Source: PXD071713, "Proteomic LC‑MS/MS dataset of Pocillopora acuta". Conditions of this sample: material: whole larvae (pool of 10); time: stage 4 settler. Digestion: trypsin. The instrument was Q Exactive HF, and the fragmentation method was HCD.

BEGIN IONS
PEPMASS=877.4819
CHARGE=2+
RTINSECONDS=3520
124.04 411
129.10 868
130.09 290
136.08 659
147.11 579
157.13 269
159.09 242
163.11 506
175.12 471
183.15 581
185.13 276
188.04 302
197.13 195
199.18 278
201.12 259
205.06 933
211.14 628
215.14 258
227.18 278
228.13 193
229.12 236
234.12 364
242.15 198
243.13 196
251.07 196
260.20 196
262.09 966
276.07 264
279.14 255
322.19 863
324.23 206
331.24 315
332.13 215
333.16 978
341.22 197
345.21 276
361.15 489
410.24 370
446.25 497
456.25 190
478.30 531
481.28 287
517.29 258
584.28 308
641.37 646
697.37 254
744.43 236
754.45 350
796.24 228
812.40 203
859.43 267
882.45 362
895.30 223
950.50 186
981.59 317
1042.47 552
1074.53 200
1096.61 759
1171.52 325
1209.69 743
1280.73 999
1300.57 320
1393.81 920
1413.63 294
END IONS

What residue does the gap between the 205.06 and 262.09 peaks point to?
It works out to 57.03, which fits glycine (G) (residue mass 57.02).

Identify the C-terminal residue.
It is lysine (K).

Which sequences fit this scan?
* GM[Oxidation]GVLALDNLLYFALK, confident, 99%

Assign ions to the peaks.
[(147.11, "y1 +K"), (260.20, "y2 +L"), (331.24, "y3 +A"), (478.30, "y4 +F"), (641.37, "y5 +Y"), (754.45, "y6 +L"), (981.59, "y8 +NL"), (1096.61, "y9 +D"), (1209.69, "y10 +L"), (1280.73, "y11 +A"), (1393.81, "y12 +L"), (205.06, "b2 +GM[Oxidation]"), (262.09, "b3 +G"), (361.15, "b4 +V"), (129.10, "y1-H2O"), (130.09, "y1-NH3"), (410.24, "b5-CH4SO"), (481.28, "b6-CH4SO"), (333.16, "a4"), (341.22, "int. NLL"), (456.25, "int. LDNL"), (136.08, "immonium Y")]